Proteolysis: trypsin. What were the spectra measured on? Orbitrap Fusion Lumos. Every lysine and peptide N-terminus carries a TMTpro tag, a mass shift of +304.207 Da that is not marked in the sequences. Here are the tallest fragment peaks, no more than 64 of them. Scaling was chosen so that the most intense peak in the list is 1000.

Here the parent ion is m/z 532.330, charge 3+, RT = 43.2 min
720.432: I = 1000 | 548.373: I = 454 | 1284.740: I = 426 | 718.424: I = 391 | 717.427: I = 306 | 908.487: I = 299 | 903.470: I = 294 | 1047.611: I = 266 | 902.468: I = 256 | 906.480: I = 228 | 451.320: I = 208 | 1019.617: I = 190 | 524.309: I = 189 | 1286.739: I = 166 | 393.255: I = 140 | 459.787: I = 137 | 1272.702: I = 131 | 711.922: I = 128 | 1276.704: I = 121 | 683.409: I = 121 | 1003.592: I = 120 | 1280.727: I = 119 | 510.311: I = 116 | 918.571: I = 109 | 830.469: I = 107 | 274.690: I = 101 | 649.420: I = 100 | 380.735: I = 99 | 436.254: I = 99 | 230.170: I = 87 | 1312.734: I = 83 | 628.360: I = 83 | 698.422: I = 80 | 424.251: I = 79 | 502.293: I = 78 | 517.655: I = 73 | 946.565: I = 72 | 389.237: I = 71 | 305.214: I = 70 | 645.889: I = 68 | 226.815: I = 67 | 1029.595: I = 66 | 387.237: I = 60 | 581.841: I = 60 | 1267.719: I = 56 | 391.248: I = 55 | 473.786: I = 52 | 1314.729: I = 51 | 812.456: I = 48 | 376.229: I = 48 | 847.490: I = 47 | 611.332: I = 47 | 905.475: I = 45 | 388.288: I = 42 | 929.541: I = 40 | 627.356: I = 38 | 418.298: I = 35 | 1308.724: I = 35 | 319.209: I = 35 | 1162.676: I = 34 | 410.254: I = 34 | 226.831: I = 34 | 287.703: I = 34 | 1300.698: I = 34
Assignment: IRGESVTPK
Chance of being right: 99%
Could also be: none
Elemental formula: C58[13C]14H125N15[15N]4O20; Intensity explained: 29%; Bond coverage: 7 of 8; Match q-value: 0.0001; Precursor neutral mass: 1593.968 Da
Ion assignments: 274.690 is y2++ | 287.703 is b2++ | 305.214 is intact tag | 380.735 is b4++ | 418.298 is b1 | 424.251 is b5++ | 451.320 is y1 | 473.786 is b6++ | 502.293 is y7-H2O++ | 524.309 is b7++ | 548.373 is y2 | 649.420 is y3 | 830.469 is b5-NH3 | 847.490 is b5 | 918.571 is a6 | 929.541 is b6-NH3 | 946.565 is b6 | 1019.617 is a7 | 1029.595 is b7-H2O | 1047.611 is b7